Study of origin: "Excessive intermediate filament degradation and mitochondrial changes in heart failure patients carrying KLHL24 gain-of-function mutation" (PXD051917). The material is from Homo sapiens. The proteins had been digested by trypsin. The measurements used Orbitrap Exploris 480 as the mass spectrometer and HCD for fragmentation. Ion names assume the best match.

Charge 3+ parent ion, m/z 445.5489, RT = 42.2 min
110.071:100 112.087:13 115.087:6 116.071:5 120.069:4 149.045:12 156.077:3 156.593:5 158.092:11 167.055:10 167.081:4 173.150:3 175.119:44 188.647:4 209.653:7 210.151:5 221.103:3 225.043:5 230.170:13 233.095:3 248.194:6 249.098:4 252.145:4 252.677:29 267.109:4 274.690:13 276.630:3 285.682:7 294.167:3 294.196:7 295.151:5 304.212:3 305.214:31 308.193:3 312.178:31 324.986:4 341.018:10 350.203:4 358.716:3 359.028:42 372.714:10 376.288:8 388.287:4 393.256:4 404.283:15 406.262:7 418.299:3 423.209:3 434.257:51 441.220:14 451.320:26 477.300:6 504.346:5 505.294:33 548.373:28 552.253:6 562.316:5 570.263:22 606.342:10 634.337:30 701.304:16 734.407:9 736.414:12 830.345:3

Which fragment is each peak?
y1 +R 175.119
y2 +H 312.178
y2++ 156.593
y3 +E 441.220
y4 +E 570.263
y5 +M 701.304
y6 +E 830.345
b1 +[+304.2071]-E 434.257
b2 +A 505.294
b3 +E 634.337
y1-NH3 158.092
y2-H2O 294.167
y2-NH3 295.151
y3-H2O 423.209
y4-H2O 552.253
y4-H2O++ 276.630
a1 406.262
a2 477.300
a3 606.342
int EH-H2O 249.098
int EH 267.109
H immonium 110.071
R-NH3 immonium 112.087
tag ion 305.214

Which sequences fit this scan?
[+304.2071]-EAEMEEHR, 99%

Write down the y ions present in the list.
y1, y2, y3, y4, y5 and y6.

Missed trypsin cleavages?
No.

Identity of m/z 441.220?
Ion y3 is the peak at m/z 441.220: the last 3 residues (EHR), charge 1+.

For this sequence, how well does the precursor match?
Calculation gives m/z 445.5492, hence an error of -0.6 ppm.